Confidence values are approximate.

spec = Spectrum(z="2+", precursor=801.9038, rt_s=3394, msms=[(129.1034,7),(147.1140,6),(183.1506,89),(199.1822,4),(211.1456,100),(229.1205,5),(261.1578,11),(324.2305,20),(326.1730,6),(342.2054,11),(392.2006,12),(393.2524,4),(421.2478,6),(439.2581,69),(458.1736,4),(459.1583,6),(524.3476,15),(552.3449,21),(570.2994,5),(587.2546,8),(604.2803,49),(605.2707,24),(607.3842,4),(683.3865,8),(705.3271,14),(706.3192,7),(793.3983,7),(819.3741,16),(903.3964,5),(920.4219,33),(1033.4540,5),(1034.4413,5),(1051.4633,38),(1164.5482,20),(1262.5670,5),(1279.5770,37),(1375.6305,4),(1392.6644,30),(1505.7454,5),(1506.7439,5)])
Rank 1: PLIDLMTNTPDMNK, 99%
Modified residues: none | Formula: C68H115N17O23S2 | Calculated monoisotopic mass: 1601.7793 Da | Explained intensity: 90% | Bond coverage: 12 of 13 | Protein match: G2 and S phase-expressed protein 1 (GTSE1, Q9NYZ3) | Protein positions: 688-701 | Species: Homo sapiens | Stretches of unproven order: P10-D11
Annotation: y1-H2O at 129.1034; y1 at 147.1140; a2 at 183.1506; b2 at 211.1456; internal ID at 229.1205; y2 at 261.1578; b3 at 324.2305; internal LID at 342.2054; y3 at 392.2006; b4-H2O at 421.2478; b4 at 439.2581; internal PDMN at 458.1736; a5 at 524.3476; b5 at 552.3449; y5-NH3 at 587.2546; y5 at 604.2803; b6 at 683.3865; y6 at 705.3271; y7 at 819.3741; y8-NH3 at 903.3964; y8 at 920.4219; y9-H2O at 1033.4540; y9-NH3 at 1034.4413; y9 at 1051.4633; y10 at 1164.5482; y11 at 1279.5770; y12-NH3 at 1375.6305; y12 at 1392.6644; y13 at 1505.7454; y13 M+1 at 1506.7439

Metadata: The sample was prepared from Homo sapiens. The protein sample was treated with trypsin for digestion. Peptide fragmentation: HCD.